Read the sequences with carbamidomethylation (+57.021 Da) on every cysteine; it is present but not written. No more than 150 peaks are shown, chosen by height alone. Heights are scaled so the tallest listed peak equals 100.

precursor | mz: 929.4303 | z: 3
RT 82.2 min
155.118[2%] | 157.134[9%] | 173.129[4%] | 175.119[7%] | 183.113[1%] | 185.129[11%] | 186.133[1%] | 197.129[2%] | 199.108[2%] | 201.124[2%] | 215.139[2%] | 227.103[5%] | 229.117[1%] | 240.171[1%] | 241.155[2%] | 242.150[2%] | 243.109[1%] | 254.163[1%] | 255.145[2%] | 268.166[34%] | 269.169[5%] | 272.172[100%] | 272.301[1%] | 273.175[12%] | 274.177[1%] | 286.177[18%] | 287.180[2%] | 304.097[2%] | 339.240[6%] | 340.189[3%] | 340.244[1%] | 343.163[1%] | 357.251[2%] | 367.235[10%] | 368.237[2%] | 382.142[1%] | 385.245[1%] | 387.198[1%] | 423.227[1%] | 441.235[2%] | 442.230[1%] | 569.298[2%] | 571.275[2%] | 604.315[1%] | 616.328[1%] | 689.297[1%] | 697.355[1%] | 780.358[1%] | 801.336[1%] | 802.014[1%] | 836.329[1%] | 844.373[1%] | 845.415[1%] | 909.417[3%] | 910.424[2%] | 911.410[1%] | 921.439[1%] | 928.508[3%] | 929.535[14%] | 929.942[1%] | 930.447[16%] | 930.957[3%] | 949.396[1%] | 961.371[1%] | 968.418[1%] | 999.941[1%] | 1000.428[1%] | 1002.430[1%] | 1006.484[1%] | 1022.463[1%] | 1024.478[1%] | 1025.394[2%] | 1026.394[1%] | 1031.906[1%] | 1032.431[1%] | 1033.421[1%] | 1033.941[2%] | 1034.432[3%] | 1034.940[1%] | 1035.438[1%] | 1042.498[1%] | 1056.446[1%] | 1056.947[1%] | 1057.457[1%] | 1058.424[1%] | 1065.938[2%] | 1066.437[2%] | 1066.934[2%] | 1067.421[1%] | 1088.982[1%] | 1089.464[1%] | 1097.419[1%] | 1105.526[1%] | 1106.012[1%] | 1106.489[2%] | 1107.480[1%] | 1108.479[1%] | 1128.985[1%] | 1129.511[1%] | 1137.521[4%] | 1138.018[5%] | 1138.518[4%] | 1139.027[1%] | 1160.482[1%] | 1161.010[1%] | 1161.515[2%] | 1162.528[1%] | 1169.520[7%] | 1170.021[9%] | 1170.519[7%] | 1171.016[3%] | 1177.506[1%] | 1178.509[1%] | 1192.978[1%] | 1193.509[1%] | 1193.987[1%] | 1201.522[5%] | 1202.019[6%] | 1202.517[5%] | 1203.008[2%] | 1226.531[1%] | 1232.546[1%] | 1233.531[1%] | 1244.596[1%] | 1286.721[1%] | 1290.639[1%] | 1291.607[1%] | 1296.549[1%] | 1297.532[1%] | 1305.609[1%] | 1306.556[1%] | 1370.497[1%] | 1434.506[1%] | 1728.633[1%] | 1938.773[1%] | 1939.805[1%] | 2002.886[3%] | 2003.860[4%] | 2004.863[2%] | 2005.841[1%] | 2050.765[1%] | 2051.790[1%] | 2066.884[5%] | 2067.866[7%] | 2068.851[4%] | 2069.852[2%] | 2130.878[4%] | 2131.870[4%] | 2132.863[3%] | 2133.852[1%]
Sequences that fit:
* ALTVPELTQQM[Oxidation]FDAKNMM[Oxidation]CASDPR - tentative, 50%
* ALTVPELTQQM[Oxidation]FDAKNM[Oxidation]MCASDPR - tentative, 40%
Same sequence; the site is what is uncertain.
Assignments for the first candidate: 157.134 -> a2; 173.129 -> int. TV-CO; 175.119 -> y1; 183.113 -> int. TV-H2O; 185.129 -> b2; 186.133 -> b2 M+1; 197.129 -> int. VP; 199.108 -> int. PE-CO; 201.124 -> int. TV; 215.139 -> int. LT; 227.103 -> int. PE; 254.163 -> y2-H2O; 255.145 -> y2-NH3; 268.166 -> b3-H2O; 269.169 -> b3-H2O M+1; 272.172 -> y2; 273.175 -> y2 M+1; 274.177 -> y2 M+2; 286.177 -> b3; 287.180 -> b3 M+1; 340.189 -> int. PEL; 357.251 -> a4; 367.235 -> b4-H2O; 368.237 -> b4-H2O M+1; 385.245 -> b4; 387.198 -> y3; 441.235 -> int. PELT; 569.298 -> int. PELTQ; 697.355 -> int. PELTQQ; 1033.421 -> y9-CH4SO; 1097.419 -> y9; 1161.515 -> y10-CH4SO; 1162.528 -> y10-CH4SO M+1; 1169.520 -> y20-CH4SO^2; 1170.021 -> y20-CH4SO^2 M+1; 1170.519 -> y20-CH4SO^2 M+2; 1171.016 -> y20-CH4SO^2 M+3; 1201.522 -> y20^2; 1202.019 -> y20^2 M+1; 1202.517 -> y20^2 M+2; 1203.008 -> y20^2 M+3; 1232.546 -> y11-CH4SO; 1296.549 -> y11

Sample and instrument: The protein sample was treated with trypsin for digestion. Instrument used: Q Exactive.